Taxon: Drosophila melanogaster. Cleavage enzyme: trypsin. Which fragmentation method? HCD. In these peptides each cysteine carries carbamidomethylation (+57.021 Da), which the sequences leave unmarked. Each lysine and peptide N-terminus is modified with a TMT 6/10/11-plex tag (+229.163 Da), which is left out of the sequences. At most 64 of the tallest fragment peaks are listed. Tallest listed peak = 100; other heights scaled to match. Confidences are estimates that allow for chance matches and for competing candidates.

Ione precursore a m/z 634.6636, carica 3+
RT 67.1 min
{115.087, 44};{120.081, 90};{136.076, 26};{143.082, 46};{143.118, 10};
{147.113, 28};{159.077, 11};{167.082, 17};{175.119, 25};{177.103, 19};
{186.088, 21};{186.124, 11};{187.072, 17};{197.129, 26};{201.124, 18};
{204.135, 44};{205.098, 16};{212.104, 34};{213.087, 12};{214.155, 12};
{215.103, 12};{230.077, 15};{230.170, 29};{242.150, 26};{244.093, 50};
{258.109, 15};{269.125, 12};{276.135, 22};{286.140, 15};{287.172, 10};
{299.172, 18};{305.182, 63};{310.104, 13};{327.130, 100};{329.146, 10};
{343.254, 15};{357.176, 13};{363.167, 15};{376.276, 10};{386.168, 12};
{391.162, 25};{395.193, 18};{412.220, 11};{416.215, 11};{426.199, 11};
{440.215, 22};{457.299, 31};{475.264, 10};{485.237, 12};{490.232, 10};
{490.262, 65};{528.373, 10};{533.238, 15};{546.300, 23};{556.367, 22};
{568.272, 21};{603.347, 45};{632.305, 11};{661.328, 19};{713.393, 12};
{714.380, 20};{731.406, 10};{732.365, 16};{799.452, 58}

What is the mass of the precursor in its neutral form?
M = (m/z − 1.00728) × 3 = 1900.969 Da.

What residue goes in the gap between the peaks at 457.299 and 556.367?
The interval measures 99.068 and matches valine (V), residue mass 99.068.

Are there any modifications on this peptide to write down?
No modifications to list.

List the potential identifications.
INVQDLEEADATAQR
Estimated probability: 99%

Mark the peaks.
y1 175.119
tag ion 230.170
b1 343.254
b2 457.299
y4 475.264
a3 528.373
y5 546.300
b3 556.367
y6 661.328
y7 732.365
b5 799.452

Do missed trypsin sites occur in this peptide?
It has none.

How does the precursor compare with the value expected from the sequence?
The calculated m/z is 634.6637, so the error is -0.2 ppm.

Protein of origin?
ATP-dependent DNA helicase Q4 (RecQ4, Q9VSE6), residues 565 to 579.